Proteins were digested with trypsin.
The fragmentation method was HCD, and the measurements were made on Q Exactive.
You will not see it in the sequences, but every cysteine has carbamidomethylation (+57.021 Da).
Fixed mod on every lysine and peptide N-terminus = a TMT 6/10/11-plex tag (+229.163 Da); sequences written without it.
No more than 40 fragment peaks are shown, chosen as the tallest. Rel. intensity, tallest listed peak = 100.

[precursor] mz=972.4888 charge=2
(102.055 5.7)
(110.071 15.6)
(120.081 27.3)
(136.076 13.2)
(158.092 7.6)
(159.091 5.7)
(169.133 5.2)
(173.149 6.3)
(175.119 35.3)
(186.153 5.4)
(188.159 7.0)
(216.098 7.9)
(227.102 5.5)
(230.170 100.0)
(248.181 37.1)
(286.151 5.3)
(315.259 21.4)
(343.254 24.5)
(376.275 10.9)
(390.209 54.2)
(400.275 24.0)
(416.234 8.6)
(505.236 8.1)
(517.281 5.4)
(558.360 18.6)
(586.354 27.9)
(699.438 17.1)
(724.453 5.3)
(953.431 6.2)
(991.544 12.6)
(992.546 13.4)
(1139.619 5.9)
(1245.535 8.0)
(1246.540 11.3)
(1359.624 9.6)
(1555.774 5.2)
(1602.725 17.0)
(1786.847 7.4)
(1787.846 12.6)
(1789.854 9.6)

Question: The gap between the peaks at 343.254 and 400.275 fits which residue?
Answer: The observed gap, 57.021, agrees with the residue mass of glycine (G), 57.021.

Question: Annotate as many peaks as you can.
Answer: y1+ +R at 175.119, y3+ +SQ at 390.209, y4+ +D at 505.236, y8+ at 953.431, y10+ +YE at 1245.535, b1+ +L at 343.254, b2+ +G at 400.275, b3+ +W at 586.354, b4+ +I at 699.438, b6+ +YE at 991.544, y1-NH3+ at 158.092, y2-NH3+ at 286.151, a1+ at 315.259, a3+ at 558.360, int. SQ at 216.098, imm(E) at 102.055, imm(F) at 120.081, imm(Y) at 136.076, imm(W) at 159.091, tag ion at 230.170, b6+ M+1 at 992.546, y10+ M+1 at 1246.540

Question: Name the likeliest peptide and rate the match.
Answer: LGWIYEFATEDSQR
Certainty: 99%

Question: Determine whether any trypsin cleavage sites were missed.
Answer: It has none.

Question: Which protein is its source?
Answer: Protein yippee-like 5 (Ypel5, P62700), residues 80 to 93.

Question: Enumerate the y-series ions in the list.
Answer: y1, y3, y4, y8 and y10.

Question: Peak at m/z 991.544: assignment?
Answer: That's b6+ at m/z 991.544, in other words the first 6 residues (LGWIYE), charge 1+.